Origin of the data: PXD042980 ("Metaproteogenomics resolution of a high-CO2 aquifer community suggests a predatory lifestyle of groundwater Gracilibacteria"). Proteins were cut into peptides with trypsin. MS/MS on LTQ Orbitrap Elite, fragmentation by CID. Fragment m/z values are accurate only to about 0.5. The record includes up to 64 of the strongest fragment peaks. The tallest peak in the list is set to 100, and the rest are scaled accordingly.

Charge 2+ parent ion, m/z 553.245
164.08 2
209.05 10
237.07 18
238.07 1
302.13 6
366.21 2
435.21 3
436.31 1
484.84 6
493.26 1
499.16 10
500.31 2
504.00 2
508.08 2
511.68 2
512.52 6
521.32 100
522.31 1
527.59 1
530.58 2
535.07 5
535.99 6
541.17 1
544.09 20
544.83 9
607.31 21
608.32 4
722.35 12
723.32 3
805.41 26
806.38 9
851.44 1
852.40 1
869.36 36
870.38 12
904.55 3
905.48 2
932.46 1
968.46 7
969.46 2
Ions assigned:
- 493.26: y4
- 607.31: y6
- 722.35: y7
- 869.36: y8
- 435.21: y8++
- 968.46: y9
- 484.84: y9++
- 237.07: b2
- 499.16: b4
- 366.21: b3-H2O
- 209.05: a2
- 544.09: parent-H2O++
- 500.31: b4 iso1
- 608.32: y6 iso1
- 723.32: y7 iso1
- 870.38: y8 iso1
- 969.46: y9 iso1
Assignment: HVM[+15.9949]DGGGNFR (prob. 99%)
Modified residues: oxidation on M3
Theoretical neutral mass: 1104.4771 Da
Matched intensity: 47%
Backbone bonds with an ion: 5 of 9
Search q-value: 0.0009
Measured neutral mass: 1104.475 Da
Residues whose order the peaks leave open: G7-R10